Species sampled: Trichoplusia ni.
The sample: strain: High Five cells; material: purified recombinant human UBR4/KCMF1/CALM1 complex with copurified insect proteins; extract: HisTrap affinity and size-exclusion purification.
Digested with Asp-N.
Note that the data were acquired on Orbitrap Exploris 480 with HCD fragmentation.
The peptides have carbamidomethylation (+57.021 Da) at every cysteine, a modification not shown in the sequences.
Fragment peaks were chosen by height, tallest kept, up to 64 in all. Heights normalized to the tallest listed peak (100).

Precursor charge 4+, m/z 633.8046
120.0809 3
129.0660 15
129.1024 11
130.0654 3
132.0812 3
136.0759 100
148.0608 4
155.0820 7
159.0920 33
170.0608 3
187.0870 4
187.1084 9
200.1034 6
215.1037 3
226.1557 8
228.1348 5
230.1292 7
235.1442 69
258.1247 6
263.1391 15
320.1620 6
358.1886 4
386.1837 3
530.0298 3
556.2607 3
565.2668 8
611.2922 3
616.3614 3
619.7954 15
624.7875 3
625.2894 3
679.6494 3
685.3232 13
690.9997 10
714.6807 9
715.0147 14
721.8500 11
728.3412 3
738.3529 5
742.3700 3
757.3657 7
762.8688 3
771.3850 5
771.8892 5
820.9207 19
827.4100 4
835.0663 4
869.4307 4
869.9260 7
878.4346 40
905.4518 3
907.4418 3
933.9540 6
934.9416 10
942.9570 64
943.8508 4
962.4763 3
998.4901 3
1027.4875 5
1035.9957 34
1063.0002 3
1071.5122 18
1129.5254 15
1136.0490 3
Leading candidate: YVGAAWEDVVRCGGGKVRYFNE (confidence 0.99)
Theoretical neutral mass: 2531.2016 Da; Mass error: -4.8 ppm; Precursor neutral mass: 2531.189 Da; Residues the ladder does not order: Y1-V2, R11-K16, R18-F20
What each peak is: 120.08 (imm. F), 129.07 (internal GA), 136.08 (imm. Y), 148.06 (y1), 159.09 (imm. W), 187.11 (internal DV-CO), 200.10 (internal GAA), 215.10 (internal DV), 228.13 (internal VGA), 230.13 (internal AW-CO), 235.14 (a2), 258.12 (internal AW), 263.14 (b2), 320.16 (b3), 386.18 (internal GAAW), 691.00 (y17+++), 714.68 (y18+++), 715.01 (y18+++ M+1), 721.85 (y12++), 728.34 (y5), 738.35 (y19+++), 757.37 (y20+++), 762.87 (y13-NH3++), 771.39 (y13++), 771.89 (y13++ M+1), 820.92 (y14++), 827.41 (y6), 869.43 (y15-H2O++), 869.93 (y15-NH3++), 878.43 (y15++), 933.95 (y16-H2O++), 942.96 (y16++), 1027.49 (y17-NH3++), 1036.00 (y17++), 1063.00 (y18-NH3++), 1071.51 (y18++), 1136.05 (b20++)